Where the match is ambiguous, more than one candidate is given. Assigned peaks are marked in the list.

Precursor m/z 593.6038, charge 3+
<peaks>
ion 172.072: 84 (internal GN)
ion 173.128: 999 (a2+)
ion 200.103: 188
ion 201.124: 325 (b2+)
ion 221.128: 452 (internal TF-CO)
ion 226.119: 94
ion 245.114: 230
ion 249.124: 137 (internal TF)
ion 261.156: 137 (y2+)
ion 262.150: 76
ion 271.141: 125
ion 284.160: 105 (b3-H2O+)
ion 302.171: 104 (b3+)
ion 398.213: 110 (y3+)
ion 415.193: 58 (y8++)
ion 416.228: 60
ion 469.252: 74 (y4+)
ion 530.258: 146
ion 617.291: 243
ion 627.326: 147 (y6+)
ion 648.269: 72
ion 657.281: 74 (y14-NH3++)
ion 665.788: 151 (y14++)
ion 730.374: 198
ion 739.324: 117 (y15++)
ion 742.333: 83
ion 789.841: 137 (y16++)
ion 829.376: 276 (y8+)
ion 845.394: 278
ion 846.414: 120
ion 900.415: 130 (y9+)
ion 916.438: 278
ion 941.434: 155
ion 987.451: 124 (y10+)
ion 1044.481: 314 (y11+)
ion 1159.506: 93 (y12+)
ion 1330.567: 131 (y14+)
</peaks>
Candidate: SLTFGNDGSASDSAAHNK - almost certain
Molecular formula: C72H111N23O30
Calculated monoisotopic mass: 1777.7867 Da
Precursor error: +1.6 ppm
Matched intensity: 65%
Bonds covered: 12 of 17
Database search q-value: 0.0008
From protein: Microtubule-associated protein Jupiter (RvY_17622-1, A0A1D1W8J4)
Position in protein: 131-148
Organism: Ramazzottius varieornatus
Specificity: one end was not made by the enzyme
Order taken from the database: S1-L2, G5-N6, S11-D12, S13-A14, N17-K18

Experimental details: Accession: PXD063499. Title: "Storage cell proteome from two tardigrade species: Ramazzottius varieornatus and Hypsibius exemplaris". Organisms in this study: Ramazzottius varieornatus and Hypsibius exemplaris. Storage cells from 100 starved adults per replicate isolated in HBSS, filtered (35 µm), processed with iST kit (lysis, trypsin digestion); nanoLC C18 120 min gradient, Orbitrap Exploris 480 with FAIMS (CV -45/-60), DDA HCD. The sample: material: storage cells; treatment: starved 48 h. Proteolysis: trypsin. The spectra come from Orbitrap Exploris 480, and fragmentation was by HCD.